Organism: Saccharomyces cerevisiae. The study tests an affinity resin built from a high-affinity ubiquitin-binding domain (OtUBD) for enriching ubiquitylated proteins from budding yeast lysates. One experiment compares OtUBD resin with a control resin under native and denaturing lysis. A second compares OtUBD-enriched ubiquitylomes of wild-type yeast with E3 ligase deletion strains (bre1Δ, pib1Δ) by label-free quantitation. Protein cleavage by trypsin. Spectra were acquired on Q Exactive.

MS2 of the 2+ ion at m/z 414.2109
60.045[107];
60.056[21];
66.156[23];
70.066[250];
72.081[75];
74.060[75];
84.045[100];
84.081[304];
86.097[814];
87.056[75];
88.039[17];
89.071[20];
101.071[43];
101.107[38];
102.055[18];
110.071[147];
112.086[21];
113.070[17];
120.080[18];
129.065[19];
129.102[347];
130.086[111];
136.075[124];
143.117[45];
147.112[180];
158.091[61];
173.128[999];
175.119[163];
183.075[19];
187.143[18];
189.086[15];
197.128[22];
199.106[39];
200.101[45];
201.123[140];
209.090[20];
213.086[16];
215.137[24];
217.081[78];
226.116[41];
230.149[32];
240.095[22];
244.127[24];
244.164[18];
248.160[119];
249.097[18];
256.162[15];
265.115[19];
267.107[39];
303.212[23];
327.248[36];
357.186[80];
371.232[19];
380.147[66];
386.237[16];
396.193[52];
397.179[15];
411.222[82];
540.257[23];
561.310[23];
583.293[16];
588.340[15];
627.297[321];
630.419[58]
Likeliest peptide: SLSEYTK
Confidence: strong
Mods: none
Chemical formula: C36H58N8O14
Monoisotopic mass: 826.4072 Da
Explained intensity: 69%
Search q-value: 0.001
Organism: Saccharomyces cerevisiae
Precursor neutral mass: 826.407 Da
Residues the ladder does not order: S1-L2, S3-E4
Annotation: 147.11 y1; 248.16 y2; 411.22 y3; 627.30 y5; 201.12 b2; 129.10 y1-H2O; 130.09 y1-NH3; 230.15 y2-H2O; 60.05 a1; 173.13 a2; 189.09 internal SE-CO; 217.08 internal SE; 265.12 internal YT; 74.06 Imm-T; 84.05 Imm-E-H2O; 84.08 Imm-K-NH3; 86.10 Imm-L/I; 101.11 Imm-K; 102.06 Imm-E; 136.08 Imm-Y